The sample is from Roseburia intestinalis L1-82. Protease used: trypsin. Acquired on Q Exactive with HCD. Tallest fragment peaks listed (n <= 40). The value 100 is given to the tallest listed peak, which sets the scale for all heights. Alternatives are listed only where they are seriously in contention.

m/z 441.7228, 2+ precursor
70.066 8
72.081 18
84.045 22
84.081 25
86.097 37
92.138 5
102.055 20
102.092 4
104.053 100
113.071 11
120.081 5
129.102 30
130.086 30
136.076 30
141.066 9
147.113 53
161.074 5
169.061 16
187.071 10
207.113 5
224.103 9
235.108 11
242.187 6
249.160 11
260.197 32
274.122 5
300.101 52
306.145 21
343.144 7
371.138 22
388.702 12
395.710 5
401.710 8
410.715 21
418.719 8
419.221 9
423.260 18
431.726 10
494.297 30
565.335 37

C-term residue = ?
K = lysine.

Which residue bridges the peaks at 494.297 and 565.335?
For a gap of 71.038, the match is alanine (A), with residue mass 71.037.

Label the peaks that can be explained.
imm. E-H2O = 84.05 | imm. K-NH3 = 84.08 | imm. L/I = 86.10 | a1 = 102.06 | imm. M = 104.05 | y1-H2O = 129.10 | y1-NH3 = 130.09 | imm. Y = 136.08 | y1 = 147.11 | b2-H2O = 169.06 | b2 = 187.07 | internal AY-CO = 207.11 | internal AY = 235.11 | y2-H2O = 242.19 | y2 = 260.20 | internal MAA = 274.12 | b3-H2O = 300.10 | internal AAY = 306.15 | b4-H2O = 371.14 | y3 = 423.26 | y4 = 494.30 | y5 = 565.34

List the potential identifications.
EGMAAYIK [confident]

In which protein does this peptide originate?
3-methyl-2-oxobutanoate hydroxymethyltransferase (panB, C7GCJ1), residues 245 to 252.

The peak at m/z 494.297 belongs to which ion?
The ion y4 accounts for m/z 494.297: the last 4 residues (AYIK), charge 1+.

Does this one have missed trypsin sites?
No.

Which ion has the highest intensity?
The peak at m/z 104.053 is assigned to imm. M, which represents the immonium ion of methionine.